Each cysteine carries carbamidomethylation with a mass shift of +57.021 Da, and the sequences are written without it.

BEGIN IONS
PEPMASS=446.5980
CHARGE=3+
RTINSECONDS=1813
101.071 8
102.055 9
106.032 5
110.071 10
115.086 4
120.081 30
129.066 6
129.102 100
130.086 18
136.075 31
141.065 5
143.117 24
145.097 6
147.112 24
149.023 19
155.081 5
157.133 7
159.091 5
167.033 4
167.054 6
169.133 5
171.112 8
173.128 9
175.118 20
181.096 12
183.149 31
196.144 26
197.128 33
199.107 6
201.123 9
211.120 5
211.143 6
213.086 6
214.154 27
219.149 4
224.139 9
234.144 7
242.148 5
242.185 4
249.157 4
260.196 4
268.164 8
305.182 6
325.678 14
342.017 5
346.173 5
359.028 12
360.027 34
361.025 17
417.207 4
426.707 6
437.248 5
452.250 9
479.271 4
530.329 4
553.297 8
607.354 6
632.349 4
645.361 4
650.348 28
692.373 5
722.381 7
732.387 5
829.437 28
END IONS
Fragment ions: y1 +K at 147.11 | y2 +L at 260.20 | y5 +AQA at 530.33 | y6 +D at 645.36 | y7 +S at 732.39 | y8 +P at 829.44 | y9^2+ +K at 479.27 | b2 +PL at 211.14 | b3 +G at 268.16 | y1-H2O at 129.10 | y1-NH3 at 130.09 | y2-H2O at 242.19 | a2 at 183.15 | immonium Q at 101.07
Best hit: PLGLKPSDAQALK (confidence 99%)
PTMs: none | Explained intensity: 31% | Bonds covered: 9 of 12 | From protein: Uncharacterized protein (PTTT1_LOCUS5821, A0A8J9X3A5) | Residues: 27-39 | Protein's organism: Phaeodactylum tricornutum | Neutral mass: 1336.772 Da | Termini: one end was not made by the enzyme

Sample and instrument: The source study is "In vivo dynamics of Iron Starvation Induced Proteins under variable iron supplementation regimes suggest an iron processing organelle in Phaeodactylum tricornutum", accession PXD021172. The sample material stems from Phaeodactylum tricornutum. The sample: material: cells. Cleavage enzyme: trypsin. Acquisition was done on Q Exactive Plus.